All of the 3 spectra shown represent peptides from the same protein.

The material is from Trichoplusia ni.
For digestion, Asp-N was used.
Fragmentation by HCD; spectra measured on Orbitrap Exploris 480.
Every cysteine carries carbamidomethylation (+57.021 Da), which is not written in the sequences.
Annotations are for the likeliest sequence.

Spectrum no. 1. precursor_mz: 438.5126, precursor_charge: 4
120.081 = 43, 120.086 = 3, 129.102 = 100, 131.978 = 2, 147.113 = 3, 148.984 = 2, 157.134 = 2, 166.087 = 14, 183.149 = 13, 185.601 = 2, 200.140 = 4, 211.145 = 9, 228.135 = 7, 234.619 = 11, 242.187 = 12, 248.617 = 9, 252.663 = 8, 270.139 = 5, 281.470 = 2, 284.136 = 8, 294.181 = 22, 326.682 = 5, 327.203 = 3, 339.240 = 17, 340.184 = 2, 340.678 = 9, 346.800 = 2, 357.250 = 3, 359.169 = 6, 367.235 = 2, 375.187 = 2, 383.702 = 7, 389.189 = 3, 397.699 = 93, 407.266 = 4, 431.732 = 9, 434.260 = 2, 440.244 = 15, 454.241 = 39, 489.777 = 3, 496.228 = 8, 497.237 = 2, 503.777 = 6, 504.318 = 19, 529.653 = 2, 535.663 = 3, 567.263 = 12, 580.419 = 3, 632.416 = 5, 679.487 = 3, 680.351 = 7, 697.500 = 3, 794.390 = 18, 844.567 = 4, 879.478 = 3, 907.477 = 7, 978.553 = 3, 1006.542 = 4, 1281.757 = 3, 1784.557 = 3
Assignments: y1 +F (166.087), y2 +K (294.181), y3 +I (407.266), y4 +P (504.318), y4(2+) (252.663), y5 +K (632.416), y7 +VL (844.567), b3 +DSR (359.169), b4 +H (496.228), b4(2+) (248.617), b5 +A (567.263), b5(2+) (284.136), b6 +L (680.351), b6(2+) (340.678), b7 +N (794.390), b7(2+) (397.699), b8 +L (907.477), b8(2+) (454.241), b9 +V (1006.542), b9(2+) (503.777), b7-NH3(2+) (389.189), a8 (879.478), a9 (978.553), precursor-NH3(4+) (434.260), int. PI-CO (183.149), int. LN-CO (200.140), int. PI (211.145), int. LN (228.135), int. LK (242.187), int. NLV (327.203), int. LKP (339.240), immonium F (120.081)
Rank 1: DSRHALNLVLKPIKF
ID confidence: secure

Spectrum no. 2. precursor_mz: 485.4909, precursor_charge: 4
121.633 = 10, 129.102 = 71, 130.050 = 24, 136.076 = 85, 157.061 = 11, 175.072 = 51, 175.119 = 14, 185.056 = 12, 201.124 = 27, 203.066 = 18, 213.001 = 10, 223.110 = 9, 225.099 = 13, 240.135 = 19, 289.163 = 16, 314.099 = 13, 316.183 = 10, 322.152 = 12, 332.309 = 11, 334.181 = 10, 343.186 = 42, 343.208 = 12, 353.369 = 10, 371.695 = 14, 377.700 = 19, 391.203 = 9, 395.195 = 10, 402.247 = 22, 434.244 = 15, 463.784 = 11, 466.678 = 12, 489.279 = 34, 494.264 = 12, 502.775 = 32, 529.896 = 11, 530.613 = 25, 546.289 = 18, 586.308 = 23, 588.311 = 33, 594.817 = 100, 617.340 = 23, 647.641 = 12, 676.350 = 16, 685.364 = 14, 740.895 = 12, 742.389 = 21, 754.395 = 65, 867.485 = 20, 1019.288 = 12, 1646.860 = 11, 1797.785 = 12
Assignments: y1 +R (175.119), y2 +N (289.163), y3 +L (402.247), y4 +S (489.279), y5 +Q (617.340), y6 +H (754.395), y6(2+) (377.700), y7 +I (867.485), y7(2+) (434.244), y8(2+) +H (502.775), y9(2+) +S (546.289), y10(2+) +P (594.817), y11(2+) +Y (676.350), b2 +DS (203.066), y8-NH3(2+) (494.264), y10-NH3(2+) (586.308), b2-H2O (185.056), b3-H2O (314.099), a2 (175.072), int. SL (201.124), int. SH (225.099), int. PSH (322.152), immonium Y (136.076)
Rank 1: DSEQKYPSHIHQSLNR
ID confidence: secure

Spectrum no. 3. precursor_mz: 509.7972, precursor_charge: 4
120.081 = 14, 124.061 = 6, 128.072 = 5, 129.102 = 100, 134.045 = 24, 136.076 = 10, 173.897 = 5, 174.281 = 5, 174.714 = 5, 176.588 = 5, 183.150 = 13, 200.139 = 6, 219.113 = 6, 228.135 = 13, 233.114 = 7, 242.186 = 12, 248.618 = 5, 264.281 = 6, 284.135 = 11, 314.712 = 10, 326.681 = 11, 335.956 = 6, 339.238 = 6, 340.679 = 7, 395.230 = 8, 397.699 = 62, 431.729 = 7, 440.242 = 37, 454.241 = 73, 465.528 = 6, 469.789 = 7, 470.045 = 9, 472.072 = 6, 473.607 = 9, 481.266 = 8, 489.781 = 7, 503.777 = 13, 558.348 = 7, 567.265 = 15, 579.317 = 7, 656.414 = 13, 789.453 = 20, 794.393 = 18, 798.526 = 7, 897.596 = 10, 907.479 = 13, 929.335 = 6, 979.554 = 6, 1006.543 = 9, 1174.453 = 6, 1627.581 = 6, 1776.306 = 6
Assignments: y1 +D (134.045), y2 +V (233.114), y5 +KFA (579.317), y7 +PI (789.453), y7(2+) (395.230), b4(2+) (248.618), b5 +A (567.265), b5(2+) (284.135), b6(2+) +L (340.679), b7 +N (794.393), b7(2+) (397.699), b8 +L (907.479), b8(2+) (454.241), b9 +V (1006.543), b9(2+) (503.777), int. LN-CO (200.139), int. FA (219.113), int. LN (228.135), int. LK (242.186), int. LKP (339.238), int. PIKFAV (656.414), immonium F (120.081)
Rank 1: DSRHALNLVLKPIKFAVD
ID confidence: secure

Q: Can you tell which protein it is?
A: Uncharacterized protein LOC113494730 (LOC113494730, A0A7E5VL01).

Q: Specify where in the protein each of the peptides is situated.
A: DSRHALNLVLKPIKF (143-157), DSRHALNLVLKPIKFAVD (143-160), DSEQKYPSHIHQSLNR (296-311).

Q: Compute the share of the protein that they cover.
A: They cover 6% of the protein, 34 of its 582 residues.